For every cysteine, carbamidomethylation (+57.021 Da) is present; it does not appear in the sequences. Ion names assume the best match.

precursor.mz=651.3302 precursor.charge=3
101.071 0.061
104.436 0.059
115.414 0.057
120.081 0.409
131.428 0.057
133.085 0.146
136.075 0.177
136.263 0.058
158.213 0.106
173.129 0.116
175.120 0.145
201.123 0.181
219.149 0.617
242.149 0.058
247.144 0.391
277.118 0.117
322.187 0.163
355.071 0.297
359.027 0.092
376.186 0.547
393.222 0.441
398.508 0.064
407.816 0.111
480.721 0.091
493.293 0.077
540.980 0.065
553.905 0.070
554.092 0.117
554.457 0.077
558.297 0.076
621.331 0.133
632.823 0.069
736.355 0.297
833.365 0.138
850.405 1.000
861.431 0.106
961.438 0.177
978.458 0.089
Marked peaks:
175.120,y1
322.187,y2
393.222,y3
621.331,y5
736.355,y6
850.405,y7
978.458,y8
247.144,b2
376.186,b3
861.431,b8
833.365,y7-NH3
961.438,y8-NH3
480.721,y8-H2O^2
219.149,a2
173.129,internal SL-CO
201.123,internal SL
242.149,internal LQ
277.118,internal FE
101.071,imm. Q
120.081,imm. F
Rank 1: VFEVSLADLQNDEVAFR
Confidence in the match: almost certain, 99%
PTMs: none | Molecular formula: C87H134N22O29 | Error: +0.0 ppm | Matched intensity: 75% | Backbone bonds with an ion: 10 of 16 | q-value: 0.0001 | Observed mass: 1950.969 Da | Stretches of unproven order: V1-F2, V4-D8, E13-V14

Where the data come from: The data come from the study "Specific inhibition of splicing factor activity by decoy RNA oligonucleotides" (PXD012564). Sample species: Homo sapiens. Sample conditions: strain: HEK293; material: nuclear extract; extract: biotinylated RNA oligonucleotide pull-down. The digestion used trypsin. Acquired on Q Exactive. Where isotope peaks gave a fragment's charge, it was converted to its singly charged m/z.